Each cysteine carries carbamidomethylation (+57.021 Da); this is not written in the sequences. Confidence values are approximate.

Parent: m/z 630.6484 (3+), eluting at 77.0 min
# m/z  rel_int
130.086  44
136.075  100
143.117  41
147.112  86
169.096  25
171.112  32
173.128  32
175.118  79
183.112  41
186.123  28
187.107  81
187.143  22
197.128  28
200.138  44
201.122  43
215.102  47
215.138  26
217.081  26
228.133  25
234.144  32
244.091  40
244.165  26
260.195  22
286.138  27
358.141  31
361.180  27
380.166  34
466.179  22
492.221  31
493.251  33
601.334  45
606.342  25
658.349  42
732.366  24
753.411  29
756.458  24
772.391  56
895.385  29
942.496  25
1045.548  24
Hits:
1. AVDQVYGSQGLNGPESLR, strong
Formula: C80H128N24O29
Monoisotopic mass: 1888.9279 Da
Intensity explained: 27%
From protein: Dynactin subunit 1 (DCTN1, A0A671VQY2)
Location: 874-891
Precursor neutral mass: 1888.923 Da
Order not shown by the fragments: A1-V2, Q4-Q9, G10-L11, G13-L17
Identified fragments: 136.075 is immonium Y, 175.118 is y1, 772.391 is y7, 658.349 is y6, 143.117 is a2, 171.112 is b2, 286.138 is b3, 942.496 is y9

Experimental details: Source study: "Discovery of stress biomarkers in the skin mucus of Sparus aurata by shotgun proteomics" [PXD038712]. The sample under study is from Sparus aurata. Sample details: material: skin mucus; treatment: hypoxia. Proteins were cut into peptides with trypsin. Note that the instrument was Q Exactive.